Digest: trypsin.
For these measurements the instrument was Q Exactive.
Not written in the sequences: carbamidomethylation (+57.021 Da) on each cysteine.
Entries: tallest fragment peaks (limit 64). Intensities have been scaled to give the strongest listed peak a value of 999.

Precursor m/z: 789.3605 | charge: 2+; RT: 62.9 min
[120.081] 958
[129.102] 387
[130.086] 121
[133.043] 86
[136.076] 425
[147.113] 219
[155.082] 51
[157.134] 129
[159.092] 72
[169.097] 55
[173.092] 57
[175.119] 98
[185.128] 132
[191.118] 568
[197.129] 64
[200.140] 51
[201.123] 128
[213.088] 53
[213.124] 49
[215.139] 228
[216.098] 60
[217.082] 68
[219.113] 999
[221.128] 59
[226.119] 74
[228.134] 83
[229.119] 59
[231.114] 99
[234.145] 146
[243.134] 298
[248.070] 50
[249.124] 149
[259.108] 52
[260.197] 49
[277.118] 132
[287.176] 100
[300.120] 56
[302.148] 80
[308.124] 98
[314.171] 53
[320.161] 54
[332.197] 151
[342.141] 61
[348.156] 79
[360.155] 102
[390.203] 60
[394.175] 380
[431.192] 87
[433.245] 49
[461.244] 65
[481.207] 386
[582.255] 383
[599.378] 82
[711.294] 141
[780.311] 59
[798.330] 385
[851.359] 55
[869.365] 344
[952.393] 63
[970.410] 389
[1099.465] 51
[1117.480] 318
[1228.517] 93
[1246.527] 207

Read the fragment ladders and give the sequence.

Precursor m/z = 789.3605, charge = 2+, neutral mass = 1576.706 Da.

y ladder, starting at 19.018 for water plus a proton, read from the C-terminus:
y1 147.113: +128.095 = K
y2 234.145: +87.032 = S
y3 394.175: +160.030 = C(+57.02)
y4 481.207: +87.032 = S
y5 582.255: +101.048 = T
y6 711.294: +129.039 = E
y7 798.330: +87.036 = S
y8 869.365: +71.035 = A
y9 970.410: +101.045 = T
y10 1117.480: +147.070 = F
y11 1246.527: +129.047 = E
From the end of the y ladder to the whole peptide (MH+): 331.19 = an unassigned stretch

b ladder as read from the N-terminus, with a proton (1.007) as the base:
b2 219.113: +218.106 = maybe A + F; order not shown
b3 332.197: +113.084 = L/I
b4 461.244: +129.047 = E

The steps fix [218.106 Da]LEFTASETSCSK, where a mass stands for residues that they leave open. L stands for leucine or isoleucine, which have the same mass.

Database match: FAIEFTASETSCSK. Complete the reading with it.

218.106 Da is FA, whose residues add up to 218.106.
Its calculated mass is 1576.708 Da, and the precursor gives 1576.706.

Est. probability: 99%
Peak identities: 219.113 (b2) | 120.081 (imm F) | 191.118 (a2) | 970.410 (y9) | 129.102 (y1-H2O) | 481.207 (y4) | 798.330 (y7) | 582.255 (y5) | 394.175 (y3) | 869.365 (y8) | 1117.480 (y10) | 243.134 (int(IE)) | 215.139 (int(IE-CO)) | 147.113 (y1) | 1246.527 (y11) | 332.197 (b3) | 249.124 (int(FT)) | 234.145 (y2) | 711.294 (y6) | 277.118 (int(EF)) | 185.128 (int(AI)) | 157.134 (int(AI-CO)) | 130.086 (y1-NH3) | 231.114 (int(FT-H2O)) | 1228.517 (y11-H2O) | 133.043 (imm C(cam)) | 302.148 (int(FTA-H2O)) | 217.082 (int(SE)) | 461.244 (b4) | 390.203 (int(IEF)) | 221.128 (int(FT-CO)) | 173.092 (int(TA)) | 851.359 (y8-H2O) | 320.161 (int(FTA)) | 314.171 (int(AIE)) | 259.108 (int(EF-H2O)) | 155.082 (int(TA-H2O)) | 1099.465 (y10-H2O) | 248.070 (int(SC)) | 433.245 (a4)